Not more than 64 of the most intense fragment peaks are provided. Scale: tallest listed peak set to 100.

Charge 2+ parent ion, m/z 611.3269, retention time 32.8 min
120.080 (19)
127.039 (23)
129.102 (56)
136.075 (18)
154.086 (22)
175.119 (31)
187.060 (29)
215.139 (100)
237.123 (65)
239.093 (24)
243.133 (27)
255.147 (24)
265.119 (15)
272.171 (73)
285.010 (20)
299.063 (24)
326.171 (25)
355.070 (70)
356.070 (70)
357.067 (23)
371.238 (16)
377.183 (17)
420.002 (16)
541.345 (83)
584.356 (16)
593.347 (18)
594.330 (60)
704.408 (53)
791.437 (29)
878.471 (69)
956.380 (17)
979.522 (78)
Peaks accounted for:
imm(Y) 136.08
y_1+ 175.12
a_2+ 215.14
b_2+ 243.13
y_2-NH3+ 255.15
y_2+ 272.17
b_3-H2O+ 326.17
y_3+ 371.24
y_5+ 541.35
y_6+ 704.41
y_7+ 791.44
y_8+ 878.47
y_9+ 979.52
Top candidate: ELTSSYGLVPR 0.99
Mods: none
Monoisotopic mass: 1220.6401 Da
Precursor error: -0.7 ppm
Protein: 6-phosphogluconolactonase (AFUA_2G05240, Q4WHI9)
Residues the ladder does not order: E1-L2, G7-L8

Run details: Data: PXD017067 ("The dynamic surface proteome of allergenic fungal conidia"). Recorded for this sample: material: resting conidia. Digestion enzyme: trypsin. MS used: Q Exactive.